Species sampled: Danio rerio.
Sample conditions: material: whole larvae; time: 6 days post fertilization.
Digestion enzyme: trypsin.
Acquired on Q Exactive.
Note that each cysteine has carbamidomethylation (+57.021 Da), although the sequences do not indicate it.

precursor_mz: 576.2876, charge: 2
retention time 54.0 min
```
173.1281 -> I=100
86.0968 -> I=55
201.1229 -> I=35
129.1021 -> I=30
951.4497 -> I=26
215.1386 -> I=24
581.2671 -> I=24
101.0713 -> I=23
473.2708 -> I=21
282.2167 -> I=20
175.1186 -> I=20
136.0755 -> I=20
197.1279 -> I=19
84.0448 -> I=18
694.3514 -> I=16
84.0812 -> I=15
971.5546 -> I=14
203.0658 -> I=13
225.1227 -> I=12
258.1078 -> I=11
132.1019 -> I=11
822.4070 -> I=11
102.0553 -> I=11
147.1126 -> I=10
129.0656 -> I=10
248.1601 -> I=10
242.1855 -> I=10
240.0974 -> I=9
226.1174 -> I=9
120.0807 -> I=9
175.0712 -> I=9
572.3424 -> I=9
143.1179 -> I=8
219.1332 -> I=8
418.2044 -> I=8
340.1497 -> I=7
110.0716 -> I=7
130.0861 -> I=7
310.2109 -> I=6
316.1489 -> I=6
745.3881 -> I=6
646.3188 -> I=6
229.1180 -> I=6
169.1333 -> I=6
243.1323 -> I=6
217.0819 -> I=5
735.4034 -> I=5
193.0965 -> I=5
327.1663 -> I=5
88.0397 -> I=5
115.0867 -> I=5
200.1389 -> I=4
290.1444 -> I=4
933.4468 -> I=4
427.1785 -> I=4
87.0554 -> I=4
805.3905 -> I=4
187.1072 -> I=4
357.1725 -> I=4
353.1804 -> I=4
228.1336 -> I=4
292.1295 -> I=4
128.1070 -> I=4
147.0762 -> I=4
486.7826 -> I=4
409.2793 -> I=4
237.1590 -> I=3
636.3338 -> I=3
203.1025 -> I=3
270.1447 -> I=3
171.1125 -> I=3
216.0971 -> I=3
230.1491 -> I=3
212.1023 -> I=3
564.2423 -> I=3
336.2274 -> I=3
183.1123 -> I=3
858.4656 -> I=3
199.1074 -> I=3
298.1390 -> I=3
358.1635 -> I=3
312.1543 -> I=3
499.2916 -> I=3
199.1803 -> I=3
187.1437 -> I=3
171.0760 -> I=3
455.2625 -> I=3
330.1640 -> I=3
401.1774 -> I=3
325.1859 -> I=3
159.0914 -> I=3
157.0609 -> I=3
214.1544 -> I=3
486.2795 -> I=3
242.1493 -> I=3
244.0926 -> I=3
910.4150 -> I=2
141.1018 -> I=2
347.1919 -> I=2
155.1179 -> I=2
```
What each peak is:
m/z 175.1186: y1
m/z 581.2671: y4
m/z 694.3514: y5
m/z 822.4070: y6
m/z 951.4497: y7
m/z 201.1229: b2
m/z 330.1640: b3
m/z 564.2423: y4-NH3
m/z 933.4468: y7-H2O
m/z 183.1123: b2-H2O
m/z 312.1543: b3-H2O
m/z 173.1281: a2
m/z 84.0448: immonium E-H2O
m/z 86.0968: immonium L/I
m/z 88.0397: immonium D
m/z 101.0713: immonium Q
m/z 102.0553: immonium E
m/z 136.0755: immonium Y
Rank 1: SLEQLDQYR - confident
Formula: C49H78N14O18 | Monoisotopic mass: 1150.5619 Da | Bonds covered: 5 of 8 | Precursor neutral mass: 1150.561 Da | Stretches of unproven order: S1-L2, D6-Y8